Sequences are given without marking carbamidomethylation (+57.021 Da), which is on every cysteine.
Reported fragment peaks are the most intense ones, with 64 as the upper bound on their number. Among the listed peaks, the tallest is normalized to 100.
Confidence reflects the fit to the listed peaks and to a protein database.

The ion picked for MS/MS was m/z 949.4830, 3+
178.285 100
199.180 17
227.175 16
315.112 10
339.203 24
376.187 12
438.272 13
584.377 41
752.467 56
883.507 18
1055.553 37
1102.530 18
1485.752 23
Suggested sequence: EGLFQAAEGGTLFLDEIGDMPAPLQVK
Chance of being right: 0.60
Other contenders: anything else (prob. 0.40)
What each peak is:
m/z 752.467: y7
m/z 584.377: y5
m/z 1055.553: y10
m/z 339.203: int(PLQ)
m/z 883.507: y8
m/z 438.272: int(PLQV)
m/z 376.187: int(FLD)

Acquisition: Organism(s): Escherichia coli. Conditions of this sample: run type: fraction series; strain: K12; material: affinity pull-down eluate from cell lysate; genotype: SPA-tagged nusG; treatment: anti-FLAG pull-down, bait NusG; extract: sulfo-SDA crosslinked tryptic peptides, peptide size exclusion fraction; fraction: SEC fraction 06. Protease for the digest: trypsin. The instrument was Orbitrap Fusion Lumos.